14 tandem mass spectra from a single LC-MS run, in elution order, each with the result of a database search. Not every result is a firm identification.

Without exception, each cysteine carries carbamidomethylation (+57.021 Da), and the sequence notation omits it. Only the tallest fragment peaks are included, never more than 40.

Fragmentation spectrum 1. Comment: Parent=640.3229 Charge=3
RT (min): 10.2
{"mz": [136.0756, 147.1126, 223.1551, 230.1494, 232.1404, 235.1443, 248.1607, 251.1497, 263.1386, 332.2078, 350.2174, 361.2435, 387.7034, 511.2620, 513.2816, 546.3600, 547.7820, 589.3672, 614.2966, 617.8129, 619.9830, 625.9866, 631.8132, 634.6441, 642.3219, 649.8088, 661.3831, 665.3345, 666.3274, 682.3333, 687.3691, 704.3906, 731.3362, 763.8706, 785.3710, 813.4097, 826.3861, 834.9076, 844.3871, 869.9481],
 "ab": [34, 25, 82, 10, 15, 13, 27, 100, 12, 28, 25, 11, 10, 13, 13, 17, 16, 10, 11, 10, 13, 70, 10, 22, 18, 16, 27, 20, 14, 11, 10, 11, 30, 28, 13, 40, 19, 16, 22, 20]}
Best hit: HLVYESDQDKDGK[+43.0058]LTK
How sure: 55%
Not ruled out: HLVYESDQDK[+43.0058]DGKLTK, probability 25%
Peak annotations for the first candidate:
136.08  immonium Y
147.11  y1
223.16  a2
230.15  y2-H2O
235.14  int VY-CO
248.16  y2
251.15  b2
263.14  int VY
332.21  b3-H2O
350.22  b3
361.24  y3
513.28  b4
589.37  y5
634.64  p-NH3+++
642.32  b5
687.37  y6-NH3
704.39  y6
785.37  y13++
834.91  y14++
844.39  b7

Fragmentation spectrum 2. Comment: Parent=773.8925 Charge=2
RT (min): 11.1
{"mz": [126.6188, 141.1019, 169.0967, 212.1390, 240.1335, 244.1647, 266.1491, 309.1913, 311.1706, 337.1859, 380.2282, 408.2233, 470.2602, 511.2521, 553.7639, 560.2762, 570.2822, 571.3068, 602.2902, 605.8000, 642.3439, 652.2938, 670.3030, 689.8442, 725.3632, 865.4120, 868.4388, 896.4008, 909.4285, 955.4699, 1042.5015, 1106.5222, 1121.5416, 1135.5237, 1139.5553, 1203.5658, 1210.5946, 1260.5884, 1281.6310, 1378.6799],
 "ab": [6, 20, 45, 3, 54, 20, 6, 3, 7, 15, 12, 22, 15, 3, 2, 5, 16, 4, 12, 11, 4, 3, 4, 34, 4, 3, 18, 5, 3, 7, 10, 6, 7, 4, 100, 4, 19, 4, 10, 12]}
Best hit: PAPAAPSSPEATPEPK
How sure: 99%
Peak annotations:
141.10  a2
169.10  b2
240.13  int APA
244.16  y2
266.15  b3
309.19  a4
311.17  int APAA
337.19  b4
380.23  a5
408.22  b5
470.26  y4
511.25  int PAAPSS
570.28  y11++
571.31  y5
605.80  y12++
642.34  y6
689.84  y14++
725.36  y15++
868.44  y8
955.47  y9
1042.50  y10
1121.54  y11-H2O
1139.56  y11
1210.59  y12
1281.63  y13
1378.68  y14

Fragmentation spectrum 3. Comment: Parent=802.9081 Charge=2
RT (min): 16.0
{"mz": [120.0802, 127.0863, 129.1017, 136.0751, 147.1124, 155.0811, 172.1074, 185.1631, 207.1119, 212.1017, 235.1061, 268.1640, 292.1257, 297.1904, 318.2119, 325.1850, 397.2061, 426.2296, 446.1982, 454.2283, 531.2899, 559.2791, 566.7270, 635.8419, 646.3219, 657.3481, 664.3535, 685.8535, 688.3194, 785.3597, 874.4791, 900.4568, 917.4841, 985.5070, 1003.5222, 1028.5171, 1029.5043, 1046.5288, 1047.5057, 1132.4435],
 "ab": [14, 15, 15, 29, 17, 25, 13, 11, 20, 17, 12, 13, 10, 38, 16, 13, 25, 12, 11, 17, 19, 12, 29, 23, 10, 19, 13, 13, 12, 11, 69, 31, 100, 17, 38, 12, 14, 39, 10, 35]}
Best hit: AYGPGIEPTGNMVK[+43.0058]K
How sure: 90%
Peak annotations:
127.09  int GP-CO
129.10  y1-H2O
136.08  immonium Y
147.11  y1
155.08  int GP
207.11  a2
212.10  int GPG
235.11  b2
268.16  int PGI
292.13  b3
318.21  y2
325.19  int GPGI
397.21  int PGIE
446.20  b5
531.29  y4-NH3
559.28  b6
657.35  y12++
685.85  y13++
688.32  b7
900.46  y8-NH3
917.48  y8
1028.52  y9-H2O
1029.50  y9-NH3
1046.53  y9

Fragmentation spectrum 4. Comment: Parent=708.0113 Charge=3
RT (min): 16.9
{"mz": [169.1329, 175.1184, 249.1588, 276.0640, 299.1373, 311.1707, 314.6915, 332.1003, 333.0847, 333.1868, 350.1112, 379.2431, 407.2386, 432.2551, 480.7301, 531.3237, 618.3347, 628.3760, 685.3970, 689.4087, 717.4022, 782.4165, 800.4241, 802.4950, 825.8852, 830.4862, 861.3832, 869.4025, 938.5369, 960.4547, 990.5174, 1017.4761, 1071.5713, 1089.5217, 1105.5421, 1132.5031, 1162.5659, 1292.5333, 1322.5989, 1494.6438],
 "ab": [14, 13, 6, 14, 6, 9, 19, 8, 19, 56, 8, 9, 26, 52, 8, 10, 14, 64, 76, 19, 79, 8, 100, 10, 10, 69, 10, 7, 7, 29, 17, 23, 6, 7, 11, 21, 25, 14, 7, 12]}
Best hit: GLVHPNVICDGCN[+0.9840]GPVVGTR
How sure: 99%
Peak annotations:
175.12  y1
276.06  int CD
311.17  int PNV
314.69  y6++
333.08  int CDG
333.19  y3
379.24  a4
407.24  b4
432.26  y4
480.73  y9++
531.32  y5
618.33  b6
628.38  y6
685.40  y7
689.41  a7
717.40  b7
782.42  y8-H2O
800.42  y8
802.50  a8
830.49  b8
960.45  y9
990.52  b9
1017.48  y10
1105.54  b10
1132.50  y11
1162.57  b11
1292.53  y12
1322.60  b12
1494.64  b14

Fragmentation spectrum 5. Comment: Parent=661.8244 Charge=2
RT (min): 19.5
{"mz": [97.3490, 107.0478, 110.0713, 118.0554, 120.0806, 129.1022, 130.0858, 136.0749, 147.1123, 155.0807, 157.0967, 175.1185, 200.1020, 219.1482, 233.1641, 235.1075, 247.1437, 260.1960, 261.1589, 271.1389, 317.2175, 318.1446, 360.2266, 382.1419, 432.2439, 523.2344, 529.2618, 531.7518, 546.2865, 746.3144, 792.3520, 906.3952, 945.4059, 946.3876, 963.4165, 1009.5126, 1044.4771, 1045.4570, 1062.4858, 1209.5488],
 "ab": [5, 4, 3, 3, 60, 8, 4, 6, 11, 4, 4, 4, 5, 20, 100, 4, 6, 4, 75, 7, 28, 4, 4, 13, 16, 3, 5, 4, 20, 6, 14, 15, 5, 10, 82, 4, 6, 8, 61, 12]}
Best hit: IFVGNMDNN[+0.9840]GLK
How sure: 99%
Peak annotations:
120.08  immonium F
129.10  y1-H2O
130.09  y1-NH3
147.11  y1
157.10  int VG
219.15  int FV-CO
233.16  a2
247.14  int FV
260.20  y2
261.16  b2
271.14  int VGN
317.22  y3
360.23  b3
432.24  y4
523.23  y10-NH3++
529.26  y5-NH3
546.29  y5
792.35  y7
906.40  y8
945.41  y9-H2O
946.39  y9-NH3
963.42  y9
1044.48  y10-H2O
1062.49  y10
1209.55  y11

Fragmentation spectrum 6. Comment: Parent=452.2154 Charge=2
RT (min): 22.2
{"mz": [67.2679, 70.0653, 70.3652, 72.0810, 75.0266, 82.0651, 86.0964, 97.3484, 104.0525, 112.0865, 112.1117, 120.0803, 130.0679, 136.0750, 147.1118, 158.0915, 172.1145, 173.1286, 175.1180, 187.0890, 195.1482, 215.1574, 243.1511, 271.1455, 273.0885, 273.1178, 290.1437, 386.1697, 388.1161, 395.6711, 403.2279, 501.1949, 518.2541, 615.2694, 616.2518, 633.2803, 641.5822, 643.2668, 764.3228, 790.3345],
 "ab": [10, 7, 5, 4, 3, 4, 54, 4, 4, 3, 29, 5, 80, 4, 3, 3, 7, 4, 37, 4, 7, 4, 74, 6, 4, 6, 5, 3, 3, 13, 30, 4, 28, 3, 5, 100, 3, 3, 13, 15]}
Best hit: [+26.0157]-IMDDLDR
How sure: 65%
Peak annotations:
86.10  immonium L/I
104.05  immonium M
112.09  immonium R-NH3
112.11  a1
158.09  y1-NH3
175.12  y1
243.15  a2
271.15  b2
273.12  y2-NH3
290.14  y2
386.17  b3
403.23  y3
501.19  b4
518.25  y4
615.27  y5-H2O
616.25  y5-NH3
633.28  y5
764.32  y6

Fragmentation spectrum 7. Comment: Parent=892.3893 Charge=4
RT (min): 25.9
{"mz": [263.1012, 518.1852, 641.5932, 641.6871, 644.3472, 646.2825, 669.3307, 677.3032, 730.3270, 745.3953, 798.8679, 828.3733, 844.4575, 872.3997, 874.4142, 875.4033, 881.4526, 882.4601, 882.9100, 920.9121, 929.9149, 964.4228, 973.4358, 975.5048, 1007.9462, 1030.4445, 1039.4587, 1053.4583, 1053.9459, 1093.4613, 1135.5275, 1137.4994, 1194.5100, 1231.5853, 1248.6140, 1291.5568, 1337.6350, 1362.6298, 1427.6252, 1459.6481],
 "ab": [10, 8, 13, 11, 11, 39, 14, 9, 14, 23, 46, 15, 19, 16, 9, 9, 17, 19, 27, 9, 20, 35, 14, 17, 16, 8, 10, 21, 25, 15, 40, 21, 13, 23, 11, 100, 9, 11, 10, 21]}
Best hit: KPEDDKDPIDALSGDFDSCPAPTEASENTAEDK selected as M+2
How sure: 90%
Peak annotations:
263.10  int DF
646.28  y12++
669.33  b12++
677.30  y6
730.33  y14++
798.87  b15++
828.37  b7
872.40  b16++
920.91  b17-H2O++
929.91  b17++
964.42  y9
973.44  b18++
1053.46  b19++
1093.46  y10
1135.53  b10-H2O
1137.50  b21++
1194.51  y11
1291.56  y12
1337.64  b12
1459.65  y14

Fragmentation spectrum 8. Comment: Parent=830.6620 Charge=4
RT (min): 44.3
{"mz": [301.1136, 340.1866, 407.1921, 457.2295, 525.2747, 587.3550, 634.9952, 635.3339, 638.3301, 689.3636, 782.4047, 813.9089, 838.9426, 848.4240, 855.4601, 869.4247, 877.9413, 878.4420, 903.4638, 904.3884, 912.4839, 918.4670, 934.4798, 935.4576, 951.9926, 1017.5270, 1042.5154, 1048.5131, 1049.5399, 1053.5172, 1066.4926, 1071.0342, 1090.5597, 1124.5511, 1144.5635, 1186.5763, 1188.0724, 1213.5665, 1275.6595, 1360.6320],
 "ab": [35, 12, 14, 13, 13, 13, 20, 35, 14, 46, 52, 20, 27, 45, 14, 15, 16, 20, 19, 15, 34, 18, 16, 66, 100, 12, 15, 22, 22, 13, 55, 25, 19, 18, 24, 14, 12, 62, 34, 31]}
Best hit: GAPSLSPSSSSLSEEPELWGGLTHGPSSAPQLR selected as M+1
How sure: 90%
Peak annotations:
340.19  int PEL
525.27  y10++
635.00  y18+++
635.33  y18+++ iso1
689.36  y14++
782.40  y15++
838.94  y16++
855.46  y8
903.46  y17++
912.48  y9
951.99  y18++
1049.54  y10
1053.52  b12-H2O
1124.55  y21++

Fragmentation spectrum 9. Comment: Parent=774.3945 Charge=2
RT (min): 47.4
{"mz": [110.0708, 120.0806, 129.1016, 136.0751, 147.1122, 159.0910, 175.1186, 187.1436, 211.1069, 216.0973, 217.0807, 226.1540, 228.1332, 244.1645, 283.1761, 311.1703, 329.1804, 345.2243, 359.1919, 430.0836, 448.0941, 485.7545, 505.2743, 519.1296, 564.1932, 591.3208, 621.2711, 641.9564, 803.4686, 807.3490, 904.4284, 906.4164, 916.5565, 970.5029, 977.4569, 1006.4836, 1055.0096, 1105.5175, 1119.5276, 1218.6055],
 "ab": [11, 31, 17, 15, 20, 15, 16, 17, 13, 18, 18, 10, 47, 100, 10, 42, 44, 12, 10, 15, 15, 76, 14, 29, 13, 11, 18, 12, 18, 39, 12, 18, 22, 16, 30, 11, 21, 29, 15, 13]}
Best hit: INTLQAVWMMDPK selected as M+1
How sure: 99%
Peak annotations:
129.10  y1-H2O
147.11  y1
159.09  immonium W
211.11  b2-NH3
216.10  int NT
226.15  y2-H2O
228.13  b2
244.16  y2
311.17  b3-H2O
329.18  b3
359.19  y3
564.19  int WMMD
621.27  y5
807.35  y6
906.42  y7
977.46  y8
1105.52  y9
1218.61  y10

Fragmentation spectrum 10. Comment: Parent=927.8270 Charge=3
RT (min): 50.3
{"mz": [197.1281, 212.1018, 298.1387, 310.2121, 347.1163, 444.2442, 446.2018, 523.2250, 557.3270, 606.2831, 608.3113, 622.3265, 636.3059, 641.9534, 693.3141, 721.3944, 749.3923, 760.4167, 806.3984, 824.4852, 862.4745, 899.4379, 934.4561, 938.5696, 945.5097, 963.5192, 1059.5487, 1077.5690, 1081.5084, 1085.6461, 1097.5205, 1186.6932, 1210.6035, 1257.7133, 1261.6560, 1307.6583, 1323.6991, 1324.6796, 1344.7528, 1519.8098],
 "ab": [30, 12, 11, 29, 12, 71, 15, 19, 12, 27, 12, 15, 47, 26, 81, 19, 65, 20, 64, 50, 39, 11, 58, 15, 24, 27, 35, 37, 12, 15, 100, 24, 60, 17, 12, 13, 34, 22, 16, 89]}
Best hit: ANHAELILTNPSPVLIYQISSNETR selected as M+1
How sure: 99%
Peak annotations:
197.13  int PV
212.10  int NP
310.21  int PVL
523.23  b5
606.28  y5
608.31  a6
622.33  b12-H2O++
636.31  b6
693.31  y6
721.39  a7
749.39  b7
806.40  y7
862.47  b8
934.46  y8
945.51  b9-H2O
963.52  b9
1059.55  b10-H2O
1077.57  b10
1097.52  y9
1210.60  y10
1261.66  b12
1323.70  y11
1519.81  y13

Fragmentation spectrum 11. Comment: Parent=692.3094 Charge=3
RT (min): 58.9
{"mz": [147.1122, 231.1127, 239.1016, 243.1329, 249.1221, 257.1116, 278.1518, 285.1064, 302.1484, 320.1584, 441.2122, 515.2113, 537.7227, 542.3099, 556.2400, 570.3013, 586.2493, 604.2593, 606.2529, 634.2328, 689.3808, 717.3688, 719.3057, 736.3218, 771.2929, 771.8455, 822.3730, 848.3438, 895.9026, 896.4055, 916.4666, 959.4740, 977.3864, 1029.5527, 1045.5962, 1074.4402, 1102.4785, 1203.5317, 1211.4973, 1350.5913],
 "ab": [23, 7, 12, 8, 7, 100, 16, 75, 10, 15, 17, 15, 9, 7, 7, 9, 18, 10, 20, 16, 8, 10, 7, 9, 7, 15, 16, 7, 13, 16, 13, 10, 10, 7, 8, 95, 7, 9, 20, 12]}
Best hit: [+26.0157]-EEFTAFLHPEEYDYMK
How sure: 90%
Peak annotations:
147.11  y1
231.11  int FT-H2O
249.12  int FT
257.11  a2
278.15  y2
285.11  b2
302.15  int FTA-H2O
320.16  int FTA
441.21  y3
515.21  b4-H2O
537.72  y8++
556.24  y4
586.25  b5-H2O
604.26  b5
606.25  y9++
634.23  int PEEYD
719.31  y5
736.32  y11++
771.85  y12++
822.37  y13++
848.34  y6
895.90  y14++
896.41  y14++ iso1
977.39  y7
1074.44  y8
1211.50  y9

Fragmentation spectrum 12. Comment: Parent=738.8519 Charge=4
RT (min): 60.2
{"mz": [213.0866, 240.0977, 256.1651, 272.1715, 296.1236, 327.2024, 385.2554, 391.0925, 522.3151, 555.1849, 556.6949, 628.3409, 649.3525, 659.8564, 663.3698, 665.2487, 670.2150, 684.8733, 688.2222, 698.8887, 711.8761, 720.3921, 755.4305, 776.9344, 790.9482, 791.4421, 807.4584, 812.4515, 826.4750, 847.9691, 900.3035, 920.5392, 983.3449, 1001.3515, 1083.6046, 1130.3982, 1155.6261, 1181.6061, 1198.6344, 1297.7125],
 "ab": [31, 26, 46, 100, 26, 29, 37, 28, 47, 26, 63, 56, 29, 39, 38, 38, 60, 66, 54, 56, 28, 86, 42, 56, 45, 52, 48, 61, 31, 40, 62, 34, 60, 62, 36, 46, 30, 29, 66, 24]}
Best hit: EPACDDPDTEQAALAAVDYINK[+43.0058]HLPR
How sure: 75%
Not ruled out: PEACDDPDTEQAALAAVDYINK[+43.0058]HLPR, probability 15%
Peak annotations for the first candidate:
213.09  int DP
256.17  int AAL
272.17  y2
327.20  int AALA
385.26  y3
391.09  int CDD
522.32  y4
555.18  b5-H2O
649.35  y10++
670.22  b6-H2O
684.87  y11++
688.22  b6
711.88  y12-NH3++
720.39  y12++
776.93  y13++
807.46  y6
812.45  y14++
847.97  y15++
900.30  b8
920.54  y7
983.34  b9-H2O
1001.35  b9
1083.60  y8
1130.40  b10
1181.61  y9-NH3
1198.63  y9
1297.71  y10

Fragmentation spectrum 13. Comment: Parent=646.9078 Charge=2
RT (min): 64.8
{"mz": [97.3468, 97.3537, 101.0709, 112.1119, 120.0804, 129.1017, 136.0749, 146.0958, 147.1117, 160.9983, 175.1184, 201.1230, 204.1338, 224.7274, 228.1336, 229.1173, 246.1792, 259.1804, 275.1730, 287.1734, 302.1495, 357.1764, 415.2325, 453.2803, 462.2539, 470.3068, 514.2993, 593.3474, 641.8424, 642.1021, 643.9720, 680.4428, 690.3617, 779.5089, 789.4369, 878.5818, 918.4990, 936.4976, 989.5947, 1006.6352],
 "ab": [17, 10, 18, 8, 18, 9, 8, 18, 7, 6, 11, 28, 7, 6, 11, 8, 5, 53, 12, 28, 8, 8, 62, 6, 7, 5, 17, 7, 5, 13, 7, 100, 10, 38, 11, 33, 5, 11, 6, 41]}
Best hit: [+26.0157]-IFQVVPIPVVR
How sure: 80%
Peak annotations:
101.07  immonium Q
112.11  a1
120.08  immonium F
175.12  y1
228.13  int QV
259.18  a2
287.17  b2
415.23  b3
453.28  y4-NH3
470.31  y4
514.30  b4
680.44  y6
779.51  y7
878.58  y8
1006.64  y9

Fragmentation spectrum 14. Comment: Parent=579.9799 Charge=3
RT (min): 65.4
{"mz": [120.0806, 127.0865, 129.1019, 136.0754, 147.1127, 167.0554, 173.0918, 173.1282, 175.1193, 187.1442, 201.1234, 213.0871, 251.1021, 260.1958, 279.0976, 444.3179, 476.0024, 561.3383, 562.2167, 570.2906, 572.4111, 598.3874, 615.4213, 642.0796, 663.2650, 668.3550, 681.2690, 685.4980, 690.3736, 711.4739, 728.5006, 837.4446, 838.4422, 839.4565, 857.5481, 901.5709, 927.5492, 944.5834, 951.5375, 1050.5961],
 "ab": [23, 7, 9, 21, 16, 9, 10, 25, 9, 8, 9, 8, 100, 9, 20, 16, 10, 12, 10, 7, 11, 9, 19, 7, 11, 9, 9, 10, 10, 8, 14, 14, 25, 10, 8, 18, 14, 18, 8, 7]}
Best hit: DYETATLSEIK[+43.0058]ALLK
How sure: 90%
Peak annotations:
129.10  y1-H2O
136.08  immonium Y
147.11  y1
173.09  int TA
173.13  int LS-CO
187.14  y3++
201.12  int LS
251.10  a2
260.20  y2
279.10  b2
444.32  y4
562.22  b5-H2O
598.39  y5-NH3
615.42  y5
663.27  b6-H2O
681.27  b6
711.47  y6-NH3
728.50  y6
857.55  y7
927.55  y8-NH3
944.58  y8

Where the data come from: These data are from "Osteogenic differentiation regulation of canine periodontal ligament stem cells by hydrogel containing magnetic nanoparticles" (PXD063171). Species: Canis lupus lupus. The study tests whether an injectable silk fibroin hydrogel containing magnetic nanohydroxyapatite and/or osteogenic growth peptide promotes osteogenic differentiation of canine periodontal ligament stem cells. Proteomics of cells cultured with the different hydrogel formulations was used to identify the signalling pathways involved. Sample conditions: material: periodontal ligament stem cells. The digest was prepared with trypsin. Spectrometer: Q Exactive.